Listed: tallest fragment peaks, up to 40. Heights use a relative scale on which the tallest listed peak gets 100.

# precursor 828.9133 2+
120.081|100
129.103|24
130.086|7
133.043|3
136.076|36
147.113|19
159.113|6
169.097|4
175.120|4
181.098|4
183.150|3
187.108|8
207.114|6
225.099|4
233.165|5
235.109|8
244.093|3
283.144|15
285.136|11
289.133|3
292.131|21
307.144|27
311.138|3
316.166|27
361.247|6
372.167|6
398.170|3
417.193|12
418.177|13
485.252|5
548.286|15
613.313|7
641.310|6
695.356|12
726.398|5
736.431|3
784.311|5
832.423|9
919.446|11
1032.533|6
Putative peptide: VSFYQLSHFLQC(cam)K [very strong]
Molecular formula: C77H113N19O20S; Theoretical neutral mass: 1655.8130 Da; Explained intensity: 89%
Fragment ions:
120.081|100 imm(F)
129.103|24 y(1)-H2O
130.086|7 y(1)-NH3
133.043|3 imm(C(cam))
136.076|36 imm(Y)
147.113|19 y(1)
159.113|6 a(2)
169.097|4 b(2)-H2O
175.120|4 ?
181.098|4 ?
183.150|3 ?
187.108|8 b(2)
207.114|6 int(SF-CO)
225.099|4 int(SH)
233.165|5 ?
235.109|8 int(SF)
244.093|3 ?
283.144|15 int(FY-CO)
285.136|11 int(HF)
289.133|3 y(2)-H2O
292.131|21 int(YQ)
307.144|27 y(2)
311.138|3 int(FY)
316.166|27 b(3)-H2O
361.247|6 ?
372.167|6 int(SHF)
398.170|3 int(SFY)
417.193|12 y(3)-H2O
418.177|13 y(3)-NH3
485.252|5 int(LSHF)
548.286|15 y(4)
613.313|7 ?
641.310|6 ?
695.356|12 y(5)
726.398|5 ?
736.431|3 ?
784.311|5 ?
832.423|9 y(6)
919.446|11 y(7)
1032.533|6 y(8)

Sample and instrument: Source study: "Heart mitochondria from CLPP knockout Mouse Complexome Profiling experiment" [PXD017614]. The material is from Mus musculus. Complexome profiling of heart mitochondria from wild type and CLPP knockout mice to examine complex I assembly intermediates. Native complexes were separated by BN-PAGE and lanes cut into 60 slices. Conditions of this sample: material: heart mitochondria; extract: digitonin, BN-PAGE gel slices. Digestion protease: trypsin. Acquisition was done on Q Exactive. Where isotope peaks gave a fragment's charge, it was converted to its singly charged m/z.